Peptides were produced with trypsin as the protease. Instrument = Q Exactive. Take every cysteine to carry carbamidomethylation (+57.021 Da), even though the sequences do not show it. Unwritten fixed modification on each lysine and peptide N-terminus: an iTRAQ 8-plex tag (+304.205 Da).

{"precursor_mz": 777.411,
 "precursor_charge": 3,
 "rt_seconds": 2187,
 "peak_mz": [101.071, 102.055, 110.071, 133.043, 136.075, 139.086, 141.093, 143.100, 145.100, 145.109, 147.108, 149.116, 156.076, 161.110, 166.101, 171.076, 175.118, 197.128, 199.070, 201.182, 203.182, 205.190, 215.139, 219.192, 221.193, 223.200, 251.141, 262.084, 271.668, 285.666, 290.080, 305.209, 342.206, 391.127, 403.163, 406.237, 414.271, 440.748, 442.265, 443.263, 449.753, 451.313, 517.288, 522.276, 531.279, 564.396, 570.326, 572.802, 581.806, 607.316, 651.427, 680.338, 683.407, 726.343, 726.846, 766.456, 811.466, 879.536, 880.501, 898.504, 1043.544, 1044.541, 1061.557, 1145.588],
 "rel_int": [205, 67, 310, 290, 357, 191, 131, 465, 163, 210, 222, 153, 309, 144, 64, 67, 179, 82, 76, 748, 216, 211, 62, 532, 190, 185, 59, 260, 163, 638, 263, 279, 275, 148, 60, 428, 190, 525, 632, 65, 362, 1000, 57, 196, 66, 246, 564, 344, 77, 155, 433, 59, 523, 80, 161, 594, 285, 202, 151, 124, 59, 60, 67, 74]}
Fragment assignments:
m/z 156.076: y1 +H
m/z 442.265: b1 +H
m/z 811.466: b5
m/z 406.237: b5²⁺
m/z 898.504: b6 +S
m/z 449.753: b6²⁺
m/z 1061.557: b7 +Y
m/z 531.279: b7²⁺
m/z 581.806: b8²⁺ +T
m/z 440.748: b6-H2O²⁺
m/z 1043.544: b7-H2O
m/z 1044.541: b7-NH3
m/z 522.276: b7-H2O²⁺
m/z 1145.588: b8-NH3
m/z 572.802: b8-H2O²⁺
m/z 414.271: a1
m/z 101.071: imm. Q
m/z 102.055: imm. E
m/z 110.071: imm. H
m/z 136.075: imm. Y
m/z 305.209: cleaved tag
Call: HLAQGSYTTLPETRDTVH
P(correct): 0.35
Competing matches: nothing close
Observed mass: 2329.211 Da